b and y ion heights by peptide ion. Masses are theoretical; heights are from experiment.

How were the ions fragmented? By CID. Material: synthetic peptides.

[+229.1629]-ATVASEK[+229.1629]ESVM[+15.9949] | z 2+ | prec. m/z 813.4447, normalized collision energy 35
301.207 5 b1
402.255 5 b2
501.323 6 b3
572.361 8 b4
573.350 7 b7++
637.871 24 b8++
659.393 3 b5
681.387 36 b9++
730.922 100 b10++
788.435 8 b6
838.454 4 y5
967.497 3 y6
1054.529 5 y7
1125.566 6 y8
1224.634 2 y9
1325.682 3 y10

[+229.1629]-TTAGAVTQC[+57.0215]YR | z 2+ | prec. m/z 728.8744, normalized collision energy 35
331.218 34 b1
338.182 8 y2
432.266 32 b2
498.213 11 y3
503.303 30 b3
560.324 45 b4
626.271 15 y4
631.361 100 b5
730.430 36 b6
826.388 28 y6
831.477 34 b7
897.425 21 y7
954.446 85 y8
959.536 30 b8
1025.483 57 y9
1119.567 21 b9
1126.531 85 y10
1282.630 21 b10

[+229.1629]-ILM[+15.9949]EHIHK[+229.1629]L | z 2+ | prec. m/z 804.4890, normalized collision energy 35
343.254 28 b1
438.784 1 y5++
456.338 30 b2
489.360 51 y2
576.823 3 y7++
603.374 10 b3
626.419 100 y3
633.366 15 y8++
732.416 26 b4
738.942 84 b8++
739.503 93 y4
869.475 26 b5
876.562 53 y5
982.559 38 b6
1005.604 22 y6
1119.618 24 b7
1152.640 12 y7
1265.724 18 y8

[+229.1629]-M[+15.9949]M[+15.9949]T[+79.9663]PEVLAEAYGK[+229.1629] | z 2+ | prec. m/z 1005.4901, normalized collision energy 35
376.276 4 y1
377.206 3 b1
433.297 3 y2
524.241 1 b2
540.319 1 y8++
596.361 4 y3
667.398 10 y4
705.255 3 b3
743.873 1 y11++
796.440 5 y5
802.308 1 b4
817.391 17 y12++
867.477 9 y6
931.350 5 b5
980.561 11 y7
1030.419 4 b6
1079.630 6 y8
1143.503 2 b7
1214.540 2 b8
1305.725 100 y10
1343.583 2 b9
1414.620 2 b10
1633.775 2 y12

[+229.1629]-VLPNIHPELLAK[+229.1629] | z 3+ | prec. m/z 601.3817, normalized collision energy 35
329.239 3 b1
376.276 25 y1
442.323 9 b2
447.313 39 y2
450.292 27 y6++
452.284 52 b6++
500.811 2 b7++
518.821 11 y7++
539.375 5 b3
560.397 37 y3
565.332 18 b8++
575.363 3 y8++
621.874 32 b9++
653.418 18 b4
673.481 26 y4
678.416 23 b10++
680.911 5 y10++
713.935 9 b11++
737.453 7 y11++
766.502 78 b5
802.524 9 y5
899.576 100 y6
903.561 44 b6

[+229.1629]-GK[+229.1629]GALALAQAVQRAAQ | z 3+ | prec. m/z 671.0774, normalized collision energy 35
218.114 1 y2
322.728 1 b2++
351.239 3 b3++
386.758 23 b4++
443.300 46 b5++
445.252 8 y4
478.818 100 b6++
535.360 91 b7++
570.879 43 b8++
573.310 13 y5
634.908 41 b9++
644.450 1 b2
655.881 3 y13++
670.427 3 b10++
672.379 6 y6
701.471 1 b3
719.961 13 b11++
743.416 33 y7
772.508 3 b4
783.990 10 b12++
862.041 6 b13++
863.020 7 y15++
871.474 26 y8
885.592 4 b5
897.559 25 b14++
933.078 32 b15++
942.512 35 y9
956.629 7 b6
1055.596 12 y10
1069.713 4 b7
1126.633 8 y11
1140.750 5 b8
1239.717 2 y12

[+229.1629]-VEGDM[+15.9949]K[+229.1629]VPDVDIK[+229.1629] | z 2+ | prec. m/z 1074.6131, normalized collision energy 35
376.276 25 y1
489.360 100 y2
630.330 42 b4
703.455 67 y4
759.952 33 y9++
830.437 25 b11++
845.976 17 y11++
915.535 75 y6
1014.603 17 y7
1134.623 8 b6
1233.691 42 b7
1445.771 42 b9
1518.897 17 y9
1659.866 42 b11

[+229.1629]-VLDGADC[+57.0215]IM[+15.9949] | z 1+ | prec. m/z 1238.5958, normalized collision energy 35
442.323 8 b2
557.350 90 b3
614.371 7 b4
682.253 1 y6
685.408 15 b5
797.280 2 y7
800.435 98 b6
910.365 9 y8
960.466 44 b7
1073.550 100 b8

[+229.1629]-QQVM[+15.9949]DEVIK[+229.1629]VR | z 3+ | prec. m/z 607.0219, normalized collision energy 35
422.303 3 y5++
486.824 9 y6++
585.356 100 b3
773.439 1 b9++
822.973 2 b10++
847.418 2 b5

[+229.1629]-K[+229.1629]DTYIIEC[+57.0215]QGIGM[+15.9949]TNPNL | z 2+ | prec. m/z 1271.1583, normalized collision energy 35
457.241 3 y4
587.428 16 b1
702.455 28 b2
705.324 2 y6
762.345 8 y7
803.503 5 b3
805.437 6 b9++
833.947 23 b10++
875.429 4 y8
890.489 27 b11++
919.000 24 b12++
932.451 6 y9
966.566 16 b4
992.518 19 b13++
1043.042 12 b14++
1060.509 6 y10
1079.650 31 b5
1100.063 100 b15++
1148.589 20 b16++
1192.734 46 b6
1205.611 58 b17++
1220.540 8 y11
1321.777 34 b7
1349.582 2 y12
1462.667 4 y13
1481.807 7 b8
1575.750 2 y14
1609.866 26 b9
1666.887 11 b10
1738.814 1 y15
1779.972 36 b11
1836.993 6 b12
1839.862 1 y16
1954.889 1 y17
1984.028 3 b13

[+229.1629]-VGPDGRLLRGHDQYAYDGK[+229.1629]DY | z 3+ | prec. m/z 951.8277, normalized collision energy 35
329.239 4 b1
386.260 2 b2
530.761 9 y7++
597.369 5 b9++
598.340 46 b4
625.880 4 b10++
654.366 2 y3
676.322 2 y9++
694.410 11 b11++
711.387 63 y4
733.836 5 y10++
751.923 100 b12++
811.462 4 b6
815.952 4 b13++
826.414 4 y5
830.876 2 y12++
897.484 14 b14++
924.546 4 b7
933.003 9 b15++
989.478 4 y6
1014.534 2 b16++
1022.010 2 y15++
1060.515 4 y7
1072.048 95 b17++
1100.558 2 b18++
1128.572 36 y17++
1223.578 4 y8
1250.753 4 b10
1336.701 2 b20++
1351.637 20 y9
1660.744 2 y12

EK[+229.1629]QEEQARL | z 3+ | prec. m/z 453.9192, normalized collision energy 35
132.102 1 y1
244.158 7 b2++
288.203 7 y2
308.674 21 y5++
359.240 23 y3
373.196 40 y6++
437.229 100 b5++
487.308 60 b2
501.259 19 b6++
536.777 8 b7++
615.366 64 b3
616.341 31 y5
744.409 3 b4
745.384 17 y6